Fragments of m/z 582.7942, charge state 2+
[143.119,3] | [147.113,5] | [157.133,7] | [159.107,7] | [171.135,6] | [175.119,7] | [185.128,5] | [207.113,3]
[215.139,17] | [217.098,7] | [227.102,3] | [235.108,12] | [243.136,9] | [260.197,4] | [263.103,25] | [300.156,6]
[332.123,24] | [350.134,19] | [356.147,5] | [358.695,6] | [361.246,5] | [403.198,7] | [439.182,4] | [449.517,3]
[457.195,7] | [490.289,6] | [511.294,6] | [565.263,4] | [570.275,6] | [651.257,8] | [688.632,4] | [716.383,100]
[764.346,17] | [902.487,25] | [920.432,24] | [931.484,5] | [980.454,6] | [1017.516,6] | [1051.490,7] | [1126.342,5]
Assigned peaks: 147.113 is y1, 215.139 is internal-TL, 227.102 is internal-PE, 235.108 is a2, 260.197 is y2, 263.103 is b2, 332.123 is b3-H2O, 350.134 is b3, 356.147 is internal-PEE, 358.695 is y6 2+, 361.246 is y3, 457.195 is internal-PEET, 490.289 is y4, 570.275 is internal-PEETL, 716.383 is y6, 902.487 is y8, 1017.516 is y9
Candidate sequences:
  FDSVPEETLK	0.99
Modified residues: none | Mass error: +2.4 ppm | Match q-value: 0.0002 | Precursor neutral mass: 1163.574 Da | Order not shown by the fragments: P5-E6

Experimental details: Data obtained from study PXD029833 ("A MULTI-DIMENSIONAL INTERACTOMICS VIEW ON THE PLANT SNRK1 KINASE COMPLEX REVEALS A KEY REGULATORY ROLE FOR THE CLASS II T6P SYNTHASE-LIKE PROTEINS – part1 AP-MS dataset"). The sample was prepared from Arabidopsis thaliana. Digestion enzyme: trypsin.